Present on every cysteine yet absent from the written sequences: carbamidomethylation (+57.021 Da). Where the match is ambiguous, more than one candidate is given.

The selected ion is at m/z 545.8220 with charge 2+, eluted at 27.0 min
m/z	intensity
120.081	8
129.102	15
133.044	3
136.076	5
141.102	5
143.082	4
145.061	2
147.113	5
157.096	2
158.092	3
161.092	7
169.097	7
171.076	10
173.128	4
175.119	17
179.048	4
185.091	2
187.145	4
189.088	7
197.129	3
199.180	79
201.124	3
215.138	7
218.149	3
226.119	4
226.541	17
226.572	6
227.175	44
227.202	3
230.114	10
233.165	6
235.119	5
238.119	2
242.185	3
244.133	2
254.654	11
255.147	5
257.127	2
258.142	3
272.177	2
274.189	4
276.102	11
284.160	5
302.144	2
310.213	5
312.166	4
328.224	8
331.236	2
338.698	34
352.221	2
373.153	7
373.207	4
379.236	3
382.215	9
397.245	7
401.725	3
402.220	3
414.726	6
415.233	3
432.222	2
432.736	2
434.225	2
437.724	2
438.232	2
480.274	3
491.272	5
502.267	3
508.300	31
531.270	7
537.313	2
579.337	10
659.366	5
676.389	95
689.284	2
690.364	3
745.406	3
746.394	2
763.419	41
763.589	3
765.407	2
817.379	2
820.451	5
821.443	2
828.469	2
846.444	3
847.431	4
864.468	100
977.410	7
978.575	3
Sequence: LLTSPAPHVR
Confidence in the match: 99%
Formula: C49H83N15O13
Theoretical neutral mass: 1089.6295 Da
Mass error: -0.0 ppm
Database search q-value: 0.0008
From protein: Ion-translocating oxidoreductase complex subunit D (rnfD, A0ABX5QTH9)
Organism: Fervidobacterium changbaicum
Observed mass: 1089.629 Da
Order not shown by the fragments: P7-H8
Ion assignments:
- int(PA-CO), 141.102
- int(SP-CO), 157.096
- y1-NH3, 158.092
- int(TS-CO), 161.092
- int(PA), 169.097
- int(TS-H2O), 171.076
- y1, 175.119
- int(SP), 185.091
- int(LT-CO), 187.145
- int(TS), 189.088
- int(LT-H2O), 197.129
- a2, 199.180
- int(LT), 215.138
- b2, 227.175
- int(PH), 235.119
- y2, 274.189
- b3-H2O, 310.213
- b3, 328.224
- y6++, 338.698
- y7-H2O++, 373.207
- y7++, 382.215
- b4-H2O, 397.245
- y8++, 432.736
- y9-H2O++, 480.274
- y4-NH3, 491.272
- y4, 508.300
- prec-NH3++, 537.313
- y5, 579.337
- y6-NH3, 659.366
- y6, 676.389
- y7-H2O, 745.406
- y7-NH3, 746.394
- y7, 763.419
- y8-NH3, 847.431
- y8, 864.468

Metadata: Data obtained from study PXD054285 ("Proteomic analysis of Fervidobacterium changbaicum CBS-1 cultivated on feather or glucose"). Organism: Fervidobacterium changbaicum. The sample: strain: CBS-1; genome: CP026721. Protein digestion was performed with trypsin. The mass spectrometer used for acquisition was Orbitrap Exploris 480.